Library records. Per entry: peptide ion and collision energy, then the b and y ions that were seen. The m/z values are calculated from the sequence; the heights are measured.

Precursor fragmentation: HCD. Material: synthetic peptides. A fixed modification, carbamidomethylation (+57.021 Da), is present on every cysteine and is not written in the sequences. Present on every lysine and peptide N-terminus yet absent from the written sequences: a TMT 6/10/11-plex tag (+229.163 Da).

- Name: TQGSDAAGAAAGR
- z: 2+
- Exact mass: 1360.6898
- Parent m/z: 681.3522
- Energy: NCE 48
Ion m/z;RelativeIntensity;annotation
1059.527;4.00;b10
988.490;11.00;b9
917.453;34.01;b8
903.428;11.00;y11
860.431;12.00;b7
846.406;4.00;y10
789.394;35.01;b6
759.374;3.00;y9
718.357;79.00;b5
644.347;100.00;y8
603.330;7.00;b4
573.310;14.00;y7
516.298;9.00;b3
502.273;16.00;y6
459.276;18.99;b2
445.252;9.00;y5
374.215;11.00;y4
331.218;41.99;b1
303.178;14.00;y3
287.159;3.00;y7++
232.140;12.00;y2
175.119;66.02;y1

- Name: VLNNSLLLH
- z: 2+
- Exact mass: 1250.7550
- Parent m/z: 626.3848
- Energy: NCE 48
Ion m/z;RelativeIntensity;annotation
870.525;3.00;b6
757.441;18.01;b5
670.409;20.00;b4
556.366;22.00;b3
442.323;14.00;b2
329.239;23.00;b1
269.161;5.00;y2
156.077;100.00;y1

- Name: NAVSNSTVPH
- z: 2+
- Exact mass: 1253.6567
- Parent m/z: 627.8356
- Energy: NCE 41
Ion m/z;RelativeIntensity;annotation
1002.542;2.00;b8
903.473;20.00;b7
802.426;24.00;b6
715.394;21.00;b5
601.351;18.01;b4
514.319;42.99;b3
415.250;40.99;b2
344.213;16.00;b1
253.130;73.00;y2
156.077;100.00;y1

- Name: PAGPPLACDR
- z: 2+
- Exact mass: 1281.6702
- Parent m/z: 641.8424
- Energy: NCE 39
Ion m/z;RelativeIntensity;annotation
1108.566;26.00;b9
956.462;17.00;y9
885.425;32.01;y8
833.508;23.00;b7
828.403;31.01;y7
762.471;28.00;b6
731.350;9.00;y6
634.298;3.00;y5
552.334;12.00;b4
521.214;8.00;y4
455.282;75.98;b3
450.177;6.00;y3
414.705;3.00;y7++
398.260;45.00;b2
327.223;5.00;b1
290.146;9.00;y2
175.119;100.00;y1

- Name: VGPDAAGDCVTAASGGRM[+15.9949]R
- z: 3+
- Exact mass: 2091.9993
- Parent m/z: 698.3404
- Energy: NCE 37
Ion m/z;RelativeIntensity;annotation
1343.646;4.65;b12
1272.609;5.81;b11
1171.562;10.47;b10
1072.493;29.08;b9
959.951;6.98;b18++
922.452;8.14;y9
912.462;90.67;b8
886.433;10.47;b17++
882.891;18.60;y18++
854.380;4.65;y17++
821.405;3.49;y8
797.435;22.09;b7
750.368;4.65;y7
748.341;24.41;y15++
740.414;61.62;b6
712.822;3.49;y14++
679.330;4.65;y6
669.377;84.86;b5
648.793;2.33;y12++
598.340;100.00;b4
591.279;43.02;y11++
511.264;12.79;y10++
461.730;5.81;y9++
411.206;3.49;y8++
386.260;26.73;b2
340.169;3.49;y6++
329.239;67.43;b1
322.154;3.49;y2
268.142;2.33;y4++
175.119;26.73;y1